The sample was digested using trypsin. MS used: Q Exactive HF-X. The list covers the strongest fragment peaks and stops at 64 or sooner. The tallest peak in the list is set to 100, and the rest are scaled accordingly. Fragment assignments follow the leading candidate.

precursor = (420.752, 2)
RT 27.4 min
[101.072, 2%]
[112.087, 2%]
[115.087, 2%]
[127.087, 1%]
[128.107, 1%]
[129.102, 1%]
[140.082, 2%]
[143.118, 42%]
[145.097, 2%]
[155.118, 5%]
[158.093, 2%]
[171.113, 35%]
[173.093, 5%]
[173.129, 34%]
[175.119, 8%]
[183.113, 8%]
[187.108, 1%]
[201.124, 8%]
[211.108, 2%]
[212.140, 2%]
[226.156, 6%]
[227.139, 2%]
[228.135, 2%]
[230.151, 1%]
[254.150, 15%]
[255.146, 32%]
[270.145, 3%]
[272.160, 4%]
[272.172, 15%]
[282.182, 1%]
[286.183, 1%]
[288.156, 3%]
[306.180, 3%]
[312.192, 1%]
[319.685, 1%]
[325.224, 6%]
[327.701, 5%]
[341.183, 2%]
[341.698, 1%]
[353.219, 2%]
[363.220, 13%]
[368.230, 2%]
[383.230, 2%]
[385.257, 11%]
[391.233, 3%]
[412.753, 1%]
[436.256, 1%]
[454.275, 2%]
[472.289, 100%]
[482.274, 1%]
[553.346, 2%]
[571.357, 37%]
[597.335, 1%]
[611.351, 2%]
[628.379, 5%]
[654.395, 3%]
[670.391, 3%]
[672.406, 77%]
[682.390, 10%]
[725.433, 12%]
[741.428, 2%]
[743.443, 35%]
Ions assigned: y1 at 175.119 | y2 at 272.172 | y3 at 385.257 | b2 at 171.113 | y1-NH3 at 158.093 | y2-NH3 at 255.146 | y3-NH3 at 368.230 | a2 at 143.118 | a3 at 272.160 | immonium R-NH3 at 112.087
Call: VAERLPR (0.65); alternatively VQDLPLR (0.15); alternatively PSLASLPR (0.05)